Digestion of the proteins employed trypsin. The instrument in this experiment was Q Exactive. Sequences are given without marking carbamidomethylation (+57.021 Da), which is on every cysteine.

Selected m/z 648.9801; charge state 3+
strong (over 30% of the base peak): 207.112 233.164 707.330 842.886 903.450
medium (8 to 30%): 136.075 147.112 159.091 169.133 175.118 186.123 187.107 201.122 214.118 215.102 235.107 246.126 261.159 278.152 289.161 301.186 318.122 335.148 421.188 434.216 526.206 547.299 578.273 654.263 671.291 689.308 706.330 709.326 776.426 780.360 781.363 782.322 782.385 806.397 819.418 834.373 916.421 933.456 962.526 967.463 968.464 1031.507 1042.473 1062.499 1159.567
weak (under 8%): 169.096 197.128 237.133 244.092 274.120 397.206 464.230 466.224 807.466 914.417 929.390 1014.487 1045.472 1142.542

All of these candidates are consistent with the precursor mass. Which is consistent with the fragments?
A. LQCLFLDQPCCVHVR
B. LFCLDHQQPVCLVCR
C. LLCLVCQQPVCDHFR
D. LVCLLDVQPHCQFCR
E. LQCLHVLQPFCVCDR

Answer: B
Matched b and y ions by option: 2 for A, 16 for B, 2 for C, 3 for D and 2 for E.

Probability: 0.98
Marked peaks: internal PV-CO = 169.13 | y1 = 175.12 | internal PV = 197.13 | a2 = 233.16 | internal CL-CO = 246.13 | b2 = 261.16 | internal CL = 274.12 | y2-NH3 = 318.12 | y2 = 335.15 | b3 = 421.19 | y3 = 434.22 | internal CLDH = 526.21 | y4 = 547.30 | y11^2 = 706.33 | y5 = 707.33 | y6 = 806.40 | y13-NH3^2 = 834.37 | y13^2 = 842.89 | y7 = 903.45 | b7 = 914.42 | y14^2 = 916.42 | y8-NH3 = 1014.49 | y8 = 1031.51 | b8 = 1042.47 | y9-NH3 = 1142.54 | y9 = 1159.57